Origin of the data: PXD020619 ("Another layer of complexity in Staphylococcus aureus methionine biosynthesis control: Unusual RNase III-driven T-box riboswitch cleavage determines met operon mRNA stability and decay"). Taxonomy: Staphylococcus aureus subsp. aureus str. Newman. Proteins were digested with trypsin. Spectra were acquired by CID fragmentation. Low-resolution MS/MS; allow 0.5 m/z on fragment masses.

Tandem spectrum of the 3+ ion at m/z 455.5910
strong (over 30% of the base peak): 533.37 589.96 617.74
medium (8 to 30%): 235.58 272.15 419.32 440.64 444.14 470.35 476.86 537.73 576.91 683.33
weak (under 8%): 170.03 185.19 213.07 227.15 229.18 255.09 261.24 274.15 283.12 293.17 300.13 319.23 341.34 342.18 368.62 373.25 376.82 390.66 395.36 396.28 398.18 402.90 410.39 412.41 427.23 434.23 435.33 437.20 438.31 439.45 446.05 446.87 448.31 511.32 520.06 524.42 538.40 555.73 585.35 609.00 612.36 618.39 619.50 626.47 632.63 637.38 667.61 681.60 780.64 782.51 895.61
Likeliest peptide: WIIDTVNKFTK, probability 0.99
Modified residues: none | Chemical formula: C65H101N15O17 | Calculated monoisotopic mass: 1363.7500 Da | Matched intensity: 41% | Backbone bonds with an ion: 4 of 10 | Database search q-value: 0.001 | Neutral mass: 1363.751 Da | Stretches of unproven order: I3-D4, T5-V6, N7-K11
Ion assignments: {"a2": 272.15, "b2": 300.13, "y5++": 319.23, "y7++": 419.32, "y8++ or b8-H2O++": 476.86, "y9++": 533.37, "y10++": 589.96, "y5": 637.38}